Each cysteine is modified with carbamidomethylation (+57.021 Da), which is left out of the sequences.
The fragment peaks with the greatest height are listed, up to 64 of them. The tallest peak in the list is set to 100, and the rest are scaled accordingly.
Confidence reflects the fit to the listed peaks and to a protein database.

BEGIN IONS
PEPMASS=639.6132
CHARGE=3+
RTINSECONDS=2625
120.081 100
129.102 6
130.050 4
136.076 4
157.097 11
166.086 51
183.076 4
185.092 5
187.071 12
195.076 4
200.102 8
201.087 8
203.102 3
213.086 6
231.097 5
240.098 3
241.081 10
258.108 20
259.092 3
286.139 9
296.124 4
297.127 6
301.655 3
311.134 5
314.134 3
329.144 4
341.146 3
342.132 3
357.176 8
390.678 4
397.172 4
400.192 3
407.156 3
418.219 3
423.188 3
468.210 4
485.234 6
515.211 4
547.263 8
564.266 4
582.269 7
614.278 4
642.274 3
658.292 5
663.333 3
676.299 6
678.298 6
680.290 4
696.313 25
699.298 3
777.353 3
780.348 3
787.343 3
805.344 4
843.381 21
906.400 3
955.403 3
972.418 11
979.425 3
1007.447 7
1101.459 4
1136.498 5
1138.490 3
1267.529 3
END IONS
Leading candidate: VGEAQETTEEFNREMF
Chance of being right: 99%
Modifications: none | Monoisotopic mass: 1915.8258 Da | Mass error: -4.2 ppm | Explained intensity: 78% | Backbone bonds with an ion: 12 of 15 | Order taken from the database: V1-G2, R13-E14
What each peak is: 120.08 = Imm-F, 129.10 = a2, 157.10 = b2, 166.09 = y1, 183.08 = internal EA-H2O, 185.09 = internal TT-H2O, 187.07 = internal GE, 200.10 = internal AQ, 201.09 = internal EA, 203.10 = internal TT, 213.09 = internal ET-H2O, 231.10 = internal ET, 240.10 = internal QE-H2O, 241.08 = internal EE-H2O, 258.11 = internal QE, 259.09 = internal EE, 286.14 = b3, 297.13 = y2, 311.13 = internal EAQ-H2O, 329.14 = internal EAQ, 357.18 = b4, 400.19 = internal NRE, 418.22 = internal FNR, 468.21 = b5-NH3, 485.23 = b5, 547.26 = internal EFNR, 582.27 = y4, 614.28 = b6, 678.30 = y5-H2O, 696.31 = y5, 843.38 = y6, 955.40 = y7-NH3, 972.42 = y7, 1101.46 = y8

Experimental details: This one is from Homo sapiens. Spectra were acquired by HCD fragmentation.